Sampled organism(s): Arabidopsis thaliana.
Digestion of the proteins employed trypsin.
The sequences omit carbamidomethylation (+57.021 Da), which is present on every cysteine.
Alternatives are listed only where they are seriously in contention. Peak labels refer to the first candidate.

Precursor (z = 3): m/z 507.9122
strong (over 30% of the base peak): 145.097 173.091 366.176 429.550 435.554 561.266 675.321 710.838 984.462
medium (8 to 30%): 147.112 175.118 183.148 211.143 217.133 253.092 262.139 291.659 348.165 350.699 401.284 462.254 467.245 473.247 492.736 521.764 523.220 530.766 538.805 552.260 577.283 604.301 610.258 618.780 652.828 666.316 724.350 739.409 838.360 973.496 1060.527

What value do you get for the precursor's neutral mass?
(m/z − 1.00728) × 3 = 1520.715 Da.

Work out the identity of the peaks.
145.097 is a2, 147.112 is y1, 173.091 is b2, 253.092 is internal DH, 262.139 is y2, 366.176 is internal LDH, 462.254 is y4, 492.736 is y8(2+), 523.220 is internal PYFD, 552.260 is y9-H2O(2+), 561.266 is y9(2+), 577.283 is y5, 610.258 is y10-NH3(2+), 618.780 is y10(2+), 666.316 is y11-H2O(2+), 675.321 is y11(2+), 710.838 is y12(2+), 724.350 is y6, 984.462 is y8

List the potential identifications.
TALDHPYFDSLDK
Confidence: 99%